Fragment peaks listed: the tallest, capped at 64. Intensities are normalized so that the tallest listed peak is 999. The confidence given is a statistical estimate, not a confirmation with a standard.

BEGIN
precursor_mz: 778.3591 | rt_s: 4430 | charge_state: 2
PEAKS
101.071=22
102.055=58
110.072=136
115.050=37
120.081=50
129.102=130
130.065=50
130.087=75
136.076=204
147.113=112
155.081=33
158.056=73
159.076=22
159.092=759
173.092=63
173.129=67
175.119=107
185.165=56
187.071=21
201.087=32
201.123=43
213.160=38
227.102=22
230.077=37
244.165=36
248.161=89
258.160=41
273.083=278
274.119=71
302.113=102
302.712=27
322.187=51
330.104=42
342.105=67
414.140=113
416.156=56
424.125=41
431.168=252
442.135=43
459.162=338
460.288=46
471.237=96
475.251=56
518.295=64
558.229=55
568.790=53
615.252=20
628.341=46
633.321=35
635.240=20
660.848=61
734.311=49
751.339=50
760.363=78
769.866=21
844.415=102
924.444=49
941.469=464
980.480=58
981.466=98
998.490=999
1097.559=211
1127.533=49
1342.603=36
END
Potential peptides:
#1 [+43.0058]-NDWVGPPNDNGVTK | 99%
PTMs: carbamylation on the N-terminus | Calculated monoisotopic mass: 1554.7063 Da | Mass error: -1.7 ppm | Matched intensity: 71% | Backbone bonds with an ion: 10 of 13
Ions assigned: y(1)-H2O = 129.102; y(1)-NH3 = 130.087; y(1) = 147.113; GP internal = 155.081; b(1) = 158.056; imm. W = 159.092; VT-CO internal = 173.129; VT internal = 201.123; ND internal = 230.077; y(2) = 248.161; b(2) = 273.083; DW-CO internal = 274.119; DW internal = 302.113; a(3) = 431.168; b(3)-NH3 = 442.135; b(3) = 459.162; y(9)++ = 471.237; y(5) = 518.295; b(4) = 558.229; b(5) = 615.252; y(6) = 633.321; y(8) = 844.415; y(9)-NH3 = 924.444; y(9) = 941.469; y(10)-H2O = 980.480; y(10)-NH3 = 981.466; y(10) = 998.490; y(11) = 1097.559

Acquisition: The sample was obtained from Homo sapiens. Experimental condition: material: saliva; clinical group: healthy; fraction: 5. The peptide ions were fragmented by HCD.